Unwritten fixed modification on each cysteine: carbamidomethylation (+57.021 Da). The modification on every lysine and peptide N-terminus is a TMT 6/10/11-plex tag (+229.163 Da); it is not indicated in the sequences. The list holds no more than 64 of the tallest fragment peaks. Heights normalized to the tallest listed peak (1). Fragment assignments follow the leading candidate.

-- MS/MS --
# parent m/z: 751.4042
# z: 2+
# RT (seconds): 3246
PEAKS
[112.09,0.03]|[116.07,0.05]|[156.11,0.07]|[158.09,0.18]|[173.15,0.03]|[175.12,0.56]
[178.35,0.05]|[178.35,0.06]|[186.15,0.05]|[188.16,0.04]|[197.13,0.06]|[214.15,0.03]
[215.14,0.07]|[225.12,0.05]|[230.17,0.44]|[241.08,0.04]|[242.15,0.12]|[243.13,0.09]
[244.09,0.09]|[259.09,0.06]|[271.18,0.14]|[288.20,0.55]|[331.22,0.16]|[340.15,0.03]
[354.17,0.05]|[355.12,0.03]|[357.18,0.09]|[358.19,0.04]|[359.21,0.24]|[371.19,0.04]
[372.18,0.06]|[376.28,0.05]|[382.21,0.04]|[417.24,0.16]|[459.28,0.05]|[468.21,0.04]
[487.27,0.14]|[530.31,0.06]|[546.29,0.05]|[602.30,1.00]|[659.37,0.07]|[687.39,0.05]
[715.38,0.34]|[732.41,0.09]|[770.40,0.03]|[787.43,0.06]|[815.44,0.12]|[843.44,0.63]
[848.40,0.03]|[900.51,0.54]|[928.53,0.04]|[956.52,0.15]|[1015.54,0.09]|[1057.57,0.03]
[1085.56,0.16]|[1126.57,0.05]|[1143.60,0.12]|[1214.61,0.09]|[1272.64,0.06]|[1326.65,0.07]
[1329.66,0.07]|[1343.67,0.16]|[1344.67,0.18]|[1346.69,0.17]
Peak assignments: y1 (175.12) | y2 (288.20) | y3 (417.24) | y4 (546.29) | y5 (659.37) | y6 (787.43) | y7 (900.51) | y8 (1015.54) | y9 (1143.60) | b1 (359.21) | b2 (487.27) | b3 (602.30) | b4 (715.38) | b5 (843.44) | b6 (956.52) | b7 (1085.56) | b8 (1214.61) | y1-17 (158.09) | y2-17 (271.18) | y6-17 (770.40) | y9-17 (1126.57) | a1 (331.22) | a2 (459.28) | a4 (687.39) | a5 (815.44) | a6 (928.53) | a7 (1057.57) | int. LQ-28 (214.15) | int. LE-28 (215.14) | int. LE-18 (225.12) | int. EE-18 (241.08) | int. LQ (242.15) | int. LE (243.13) | int. QD (244.09) | int. EE (259.09) | int. LEE-18 (354.17) | int. QDL (357.18) | int. QLE (371.19) | int. LEE (372.18) | Imm-R-17 (112.09) | whole tag (230.17)
Likeliest peptide: EQDLQLEELR (confident)
PTMs: only the fixed ones | Mass error: -3.2 ppm | Share of listed intensity explained: 82% | Bonds covered: 9 of 9 | Species: Homo sapiens | Precursor neutral mass: 1500.794 Da | Order not fixed by the main ion series: none

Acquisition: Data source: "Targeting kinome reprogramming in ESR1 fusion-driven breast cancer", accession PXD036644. The study's record names Homo sapiens and Mus musculus. The sample: material: patient-derived xenograft tumor; clinical group: ER-positive breast cancer; fraction: 05. The digesting enzyme was trypsin. Instrument: LTQ Orbitrap, HCD.